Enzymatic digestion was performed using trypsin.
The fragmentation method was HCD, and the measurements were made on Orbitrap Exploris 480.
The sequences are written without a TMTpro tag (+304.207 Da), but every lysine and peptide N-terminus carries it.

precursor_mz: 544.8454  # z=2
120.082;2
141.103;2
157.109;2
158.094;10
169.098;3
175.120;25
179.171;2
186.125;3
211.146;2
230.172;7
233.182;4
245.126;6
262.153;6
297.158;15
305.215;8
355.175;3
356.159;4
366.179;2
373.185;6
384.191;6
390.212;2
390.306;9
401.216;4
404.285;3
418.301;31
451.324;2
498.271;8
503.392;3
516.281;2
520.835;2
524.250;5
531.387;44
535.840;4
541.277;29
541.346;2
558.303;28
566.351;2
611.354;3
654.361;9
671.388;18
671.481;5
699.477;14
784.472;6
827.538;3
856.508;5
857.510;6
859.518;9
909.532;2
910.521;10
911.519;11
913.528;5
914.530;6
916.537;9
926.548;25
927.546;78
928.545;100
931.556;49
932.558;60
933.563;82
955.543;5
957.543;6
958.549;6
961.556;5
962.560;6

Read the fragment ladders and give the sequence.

Neutral precursor mass: 1087.676 Da, from m/z 544.8454 at charge 2+.

y ions in order from the C-terminus, measured from water plus a proton (19.018):
y1 175.120: +156.102 = R
y2 262.153: +87.033 = S
y3 390.212: +128.059 = Q
y5 558.303: +168.091 = a gap (could be A + P, in either order)
y6 671.388: +113.085 = L/I
Remaining mass between the last y ion and MH+: 417.30 = L/I with the terminal +304.21

b series read N-terminus first; origin at a proton (1.007):
b1 418.301: +417.294 = L/I with the terminal +304.21
b2 531.387: +113.086 = L/I
b4 699.477: +168.090 = a gap (could be A + P, in either order)
b5 827.538: +128.061 = Q
Gap between the last b ion and the whole peptide (MH+, less water): 243.13 = a gap (could be R + S, in either order)

Result: LL{168.090}QSR, incomplete where a mass is shown. L = Leu or Ile.

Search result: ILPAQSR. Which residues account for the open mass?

PA weighs 168.090, for the gap of 168.090.
Whole peptide: calculated 1087.667 Da, measured 1087.676.

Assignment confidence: high
Matched peaks:
mz,ion
157.109,y1-18
158.094,y1-17
175.120,y1
245.126,y2-17
262.153,y2
297.158,int. PAQ
305.215,cleaved tag
373.185,y3-17
384.191,int. PAQS
390.212,y3
390.306,a1
418.301,b1
503.392,a2
531.387,b2
535.840,parent-18(2+)
541.277,y5-17
558.303,y5
654.361,y6-17
671.388,y6
671.481,a4
699.477,b4
827.538,b5